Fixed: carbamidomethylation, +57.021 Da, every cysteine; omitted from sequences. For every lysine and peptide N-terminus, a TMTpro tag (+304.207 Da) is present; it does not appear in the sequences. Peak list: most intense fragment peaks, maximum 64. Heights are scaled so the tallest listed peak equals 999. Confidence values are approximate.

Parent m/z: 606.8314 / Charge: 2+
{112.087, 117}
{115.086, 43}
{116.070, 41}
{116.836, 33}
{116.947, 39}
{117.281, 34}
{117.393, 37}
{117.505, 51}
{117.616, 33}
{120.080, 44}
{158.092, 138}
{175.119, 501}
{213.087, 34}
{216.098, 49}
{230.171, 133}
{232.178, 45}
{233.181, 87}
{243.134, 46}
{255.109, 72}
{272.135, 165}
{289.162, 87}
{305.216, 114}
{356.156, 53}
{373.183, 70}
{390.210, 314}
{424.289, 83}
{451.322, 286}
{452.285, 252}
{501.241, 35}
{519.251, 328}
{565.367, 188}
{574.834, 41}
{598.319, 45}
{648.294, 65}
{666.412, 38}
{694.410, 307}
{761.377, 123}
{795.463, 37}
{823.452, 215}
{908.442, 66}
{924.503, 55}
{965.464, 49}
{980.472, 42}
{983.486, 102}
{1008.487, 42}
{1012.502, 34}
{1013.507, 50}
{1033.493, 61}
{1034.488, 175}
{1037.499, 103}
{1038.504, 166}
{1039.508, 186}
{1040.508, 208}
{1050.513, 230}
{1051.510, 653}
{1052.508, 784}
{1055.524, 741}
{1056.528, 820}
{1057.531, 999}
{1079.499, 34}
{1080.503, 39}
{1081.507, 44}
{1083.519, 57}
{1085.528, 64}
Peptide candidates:
1. FLEETNR (0.99)
Chemical formula: C47[13C]7H86N12[15N]2O17 | Precursor mass error: +1.0 ppm | Matched intensity: 32% | Bonds covered: 6 of 6 | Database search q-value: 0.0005 | From protein: Cullin-4B (CUL4B, Q13620) | Location: 389-395 | Species: Homo sapiens | Neutral mass: 1211.648 Da
Fragment ions:
112.087 → immonium R-17
120.080 → immonium F
158.092 → y1-17
175.119 → y1
272.135 → y2-17
289.162 → y2
305.216 → intact tag
373.183 → y3-17
390.210 → y3
424.289 → a1
452.285 → b1
501.241 → y4-18
519.251 → y4
565.367 → b2
598.319 → prec-17^2
648.294 → y5
666.412 → a3
694.410 → b3
761.377 → y6
795.463 → a4
823.452 → b4
924.503 → b5

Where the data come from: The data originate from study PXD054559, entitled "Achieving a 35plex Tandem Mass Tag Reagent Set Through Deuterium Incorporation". Biological source: Homo sapiens. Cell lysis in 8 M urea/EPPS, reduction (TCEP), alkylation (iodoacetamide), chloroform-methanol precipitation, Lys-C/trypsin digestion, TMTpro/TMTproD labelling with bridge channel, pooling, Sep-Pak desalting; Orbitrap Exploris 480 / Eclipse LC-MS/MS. The sample: material: cells. The proteins had been digested by trypsin. Fragmentation mode: HCD.